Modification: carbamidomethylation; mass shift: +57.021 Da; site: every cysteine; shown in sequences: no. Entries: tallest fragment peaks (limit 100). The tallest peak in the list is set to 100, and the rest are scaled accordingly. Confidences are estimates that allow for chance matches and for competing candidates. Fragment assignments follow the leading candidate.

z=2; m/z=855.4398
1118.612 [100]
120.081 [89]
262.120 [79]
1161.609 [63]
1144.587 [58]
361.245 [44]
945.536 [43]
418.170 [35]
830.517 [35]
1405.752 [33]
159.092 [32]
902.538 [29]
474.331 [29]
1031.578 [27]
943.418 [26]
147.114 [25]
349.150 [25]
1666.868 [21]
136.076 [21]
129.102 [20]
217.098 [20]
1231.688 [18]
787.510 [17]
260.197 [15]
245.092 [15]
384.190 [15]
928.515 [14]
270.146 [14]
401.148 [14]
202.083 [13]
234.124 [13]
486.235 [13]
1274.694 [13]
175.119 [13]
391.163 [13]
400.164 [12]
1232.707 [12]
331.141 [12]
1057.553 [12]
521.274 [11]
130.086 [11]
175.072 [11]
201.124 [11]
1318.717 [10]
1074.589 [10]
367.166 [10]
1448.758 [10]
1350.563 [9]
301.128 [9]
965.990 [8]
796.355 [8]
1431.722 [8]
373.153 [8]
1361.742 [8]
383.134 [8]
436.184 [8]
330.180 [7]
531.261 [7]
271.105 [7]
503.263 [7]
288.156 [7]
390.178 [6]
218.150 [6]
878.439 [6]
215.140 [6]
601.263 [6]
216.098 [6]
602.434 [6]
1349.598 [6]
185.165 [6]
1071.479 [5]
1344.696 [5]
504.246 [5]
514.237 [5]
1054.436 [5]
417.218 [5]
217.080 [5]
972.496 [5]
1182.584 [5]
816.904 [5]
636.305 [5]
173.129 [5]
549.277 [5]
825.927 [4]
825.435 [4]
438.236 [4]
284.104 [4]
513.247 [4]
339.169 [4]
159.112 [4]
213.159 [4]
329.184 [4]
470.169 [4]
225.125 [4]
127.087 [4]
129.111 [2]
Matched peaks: y1 (147.114), y2 (260.197), y3 (361.245), y4 (474.331), y7 (830.517), y8 (945.536), y9 (1074.589), y10 (1161.609), y11 (1274.694), y12 (1361.742), y13 (1448.758), b2 (262.120), b3 (349.150), b4 (436.184), b5 (549.277), b6 (636.305), y1-H2O (129.102), y1-NH3 (130.086), y8-NH3 (928.515), y9-NH3 (1057.553), y10-NH3 (1144.587), y12-NH3 (1344.696), y13-NH3 (1431.722), b2-NH3 (245.092), b3-H2O (331.141), b4-H2O (418.170), b5-H2O (531.261), a2 (234.124), a5 (521.274), int(SL-CO) (173.129), int(SS) (175.072), int(SL) (201.124), int(NS) (202.083), int(LT) (215.140), int(SSL-H2O) (270.146), int(SSL) (288.156), imm(F) (120.081)
Assignment: FNSSLSEDGQK[Carbamyl]LTLK 0.85
Calculated monoisotopic mass: 1708.8632 Da; Cleavages seen: 11 of 14; Order taken from the database: F1-N2, G9-K11

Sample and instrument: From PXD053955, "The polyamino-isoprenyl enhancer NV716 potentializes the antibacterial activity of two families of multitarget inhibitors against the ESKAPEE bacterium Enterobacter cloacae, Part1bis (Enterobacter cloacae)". The sample was prepared from Enterobacter cloacae. Experimental condition: strain: ATCC 23355; material: cell lysate; extract: streptavidin enrichment of click-labelled proteins. Proteins were proteolysed with trypsin. Mass spectrometer used: Q Exactive Plus. Fragments with a clear isotope pattern were recalculated as singly charged ions.